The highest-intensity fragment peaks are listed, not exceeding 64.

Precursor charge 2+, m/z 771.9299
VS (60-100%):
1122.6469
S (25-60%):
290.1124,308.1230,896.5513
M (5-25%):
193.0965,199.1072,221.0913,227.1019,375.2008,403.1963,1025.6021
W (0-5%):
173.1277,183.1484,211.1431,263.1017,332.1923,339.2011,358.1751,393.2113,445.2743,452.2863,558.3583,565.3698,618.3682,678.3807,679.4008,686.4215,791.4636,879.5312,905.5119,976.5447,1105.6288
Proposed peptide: GYSLPEPIQLLNAK (99%)
PTMs: none
Bond coverage: 9 of 13
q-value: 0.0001
Protein match: Bifunctional ligase/repressor BirA (birA, P06709)
Protein positions: 57-70
Protein's organism: Escherichia coli
Residues whose order the peaks leave open: G1-Y2, P7-I8, N12-K14
Fragment assignments:
332.1923,y(3)
445.2743,y(4)
558.3583,y(5)
686.4215,y(6)
896.5513,y(8)
1025.6021,y(9)
1122.6469,y(10)
618.3682,y(11)(2+)
221.0913,b(2)
308.1230,b(3)
879.5312,y(8)-NH3
1105.6288,y(10)-NH3
290.1124,b(3)-H2O
403.1963,b(4)-H2O
193.0965,a(2)
183.1484,internal LP-CO
199.1072,internal PE-CO
211.1431,internal LP
227.1019,internal PE
339.2011,internal PIQ
452.2863,internal PIQL
565.3698,internal PIQLL
678.3807,internal PEPIQL

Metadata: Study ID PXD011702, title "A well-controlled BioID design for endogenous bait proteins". The material is from Homo sapiens. The digesting enzyme was trypsin. These spectra were measured on Q Exactive. Note that fragments of known charge are reported as if singly charged.